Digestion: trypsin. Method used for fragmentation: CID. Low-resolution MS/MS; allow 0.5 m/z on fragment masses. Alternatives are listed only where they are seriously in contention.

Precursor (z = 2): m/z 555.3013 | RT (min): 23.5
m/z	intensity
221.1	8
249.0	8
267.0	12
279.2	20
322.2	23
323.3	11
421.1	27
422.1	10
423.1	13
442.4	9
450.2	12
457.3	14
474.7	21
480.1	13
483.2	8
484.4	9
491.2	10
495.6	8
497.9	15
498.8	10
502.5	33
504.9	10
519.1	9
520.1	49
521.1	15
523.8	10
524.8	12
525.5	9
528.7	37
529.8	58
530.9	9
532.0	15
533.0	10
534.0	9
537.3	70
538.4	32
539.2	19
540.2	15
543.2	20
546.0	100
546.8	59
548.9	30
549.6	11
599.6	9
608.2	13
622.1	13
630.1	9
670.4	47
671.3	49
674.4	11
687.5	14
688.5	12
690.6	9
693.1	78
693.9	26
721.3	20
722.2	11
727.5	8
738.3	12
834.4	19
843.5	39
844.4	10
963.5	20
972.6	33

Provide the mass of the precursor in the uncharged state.
1108.588 Da; that is (m/z − 1.00728) times 2.

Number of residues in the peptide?
Its length is 9 residues.

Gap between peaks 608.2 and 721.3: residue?
With a residue mass of 113.1, leucine or isoleucine (L/I) matches the gap of 113.1.

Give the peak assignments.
{"502.5": "y4", "843.5": "y7 +NVQ", "972.6": "y8 +E", "267.0": "b2 +HE", "480.1": "b4 +NV", "608.2": "b5 +Q", "721.3": "b6 +I", "834.4": "b7 +L", "963.5": "b8 +E", "249.0": "b2-H2O", "546.0": "p-H2O++", "722.2": "b6 isotope", "844.4": "y7 isotope"}

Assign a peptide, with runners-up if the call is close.
HENVQILEK
Confidence: confident, 99%

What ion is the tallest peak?
m/z 546.0 is due to p-H2O++, that is, the whole peptide after loss of water.

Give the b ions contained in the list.
b2, b4, b5, b6, b7 and b8.